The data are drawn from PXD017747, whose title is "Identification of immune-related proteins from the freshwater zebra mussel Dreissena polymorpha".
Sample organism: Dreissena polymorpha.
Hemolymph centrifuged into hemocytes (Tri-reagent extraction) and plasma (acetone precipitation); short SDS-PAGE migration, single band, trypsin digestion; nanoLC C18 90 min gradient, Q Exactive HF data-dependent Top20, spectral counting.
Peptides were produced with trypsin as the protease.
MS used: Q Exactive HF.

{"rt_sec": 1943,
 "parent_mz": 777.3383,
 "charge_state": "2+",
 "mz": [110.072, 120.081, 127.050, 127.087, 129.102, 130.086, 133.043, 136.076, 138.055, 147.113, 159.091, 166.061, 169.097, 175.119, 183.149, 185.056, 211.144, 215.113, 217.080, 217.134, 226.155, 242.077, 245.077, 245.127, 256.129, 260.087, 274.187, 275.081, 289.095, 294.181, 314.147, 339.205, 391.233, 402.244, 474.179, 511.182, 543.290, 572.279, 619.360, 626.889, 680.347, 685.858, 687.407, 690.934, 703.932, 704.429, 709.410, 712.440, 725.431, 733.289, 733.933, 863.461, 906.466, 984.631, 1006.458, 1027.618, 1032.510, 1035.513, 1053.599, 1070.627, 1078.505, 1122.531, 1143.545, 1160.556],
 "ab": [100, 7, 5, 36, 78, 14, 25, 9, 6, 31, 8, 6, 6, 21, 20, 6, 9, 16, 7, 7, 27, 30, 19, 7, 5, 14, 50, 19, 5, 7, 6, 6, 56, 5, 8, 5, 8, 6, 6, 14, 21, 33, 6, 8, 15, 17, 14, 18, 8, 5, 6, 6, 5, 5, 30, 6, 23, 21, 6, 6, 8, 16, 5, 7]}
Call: GSDESGDGTEGK[+43.0058]PFK (fairly confident, 85%)
Formula: C63H96N18O28
Calculated mass: 1552.6641 Da
Explained intensity: 26%
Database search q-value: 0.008
Source protein: Asparagine--tRNA ligase, cytoplasmic (DPMN_115453, A0A9D4QSH3)
Protein's organism: Dreissena polymorpha
Neutral mass: 1552.662 Da
Order not shown by the fragments: G1-D3, E4-S5, G6-D7, G8-E10, G11-K12
Peaks accounted for: 120.08 immonium F, 127.05 b2-18, 129.10 y1-18, 130.09 y1-17, 147.11 y1, 242.08 b3-18, 260.09 b3, 294.18 y2, 391.23 y3, 619.36 y5, 906.47 y8, 1078.51 y10